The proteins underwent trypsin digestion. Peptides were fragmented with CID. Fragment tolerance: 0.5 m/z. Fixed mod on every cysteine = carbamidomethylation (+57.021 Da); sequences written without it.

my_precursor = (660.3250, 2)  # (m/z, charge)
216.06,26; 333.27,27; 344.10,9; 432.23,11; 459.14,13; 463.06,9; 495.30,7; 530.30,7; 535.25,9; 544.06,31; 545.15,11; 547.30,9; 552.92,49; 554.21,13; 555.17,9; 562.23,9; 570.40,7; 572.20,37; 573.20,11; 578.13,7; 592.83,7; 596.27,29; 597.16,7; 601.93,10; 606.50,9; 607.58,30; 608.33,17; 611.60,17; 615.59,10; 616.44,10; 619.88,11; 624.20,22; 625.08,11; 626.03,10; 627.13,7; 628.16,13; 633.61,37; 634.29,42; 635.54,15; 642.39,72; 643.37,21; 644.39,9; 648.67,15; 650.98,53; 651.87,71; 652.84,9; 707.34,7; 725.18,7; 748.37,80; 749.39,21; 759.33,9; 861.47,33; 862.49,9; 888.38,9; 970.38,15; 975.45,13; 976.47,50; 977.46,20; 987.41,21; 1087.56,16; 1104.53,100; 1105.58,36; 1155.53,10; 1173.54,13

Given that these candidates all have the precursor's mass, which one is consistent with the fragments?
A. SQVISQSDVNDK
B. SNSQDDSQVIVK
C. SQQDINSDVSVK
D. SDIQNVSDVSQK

C
Looking at matched b and y ions, we get 6 for A, 3 for B, 17 for C and 2 for D.

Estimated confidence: 99%
Assignments:
216.06 b2
333.27 y3
344.10 b3
432.23 y4
459.14 b4
530.30 y5-17
547.30 y5
552.92 y10^2
554.21 b5-18
572.20 b5
573.20 b5 M+1
634.29 y6
650.98 precursor-18^2
748.37 y7
749.39 y7 M+1
861.47 y8
862.49 y8 M+1
888.38 b8
970.38 b9-17
976.47 y9
977.46 y9 M+1
987.41 b9
1104.53 y10
1105.58 y10 M+1
1155.53 b11-18
1173.54 b11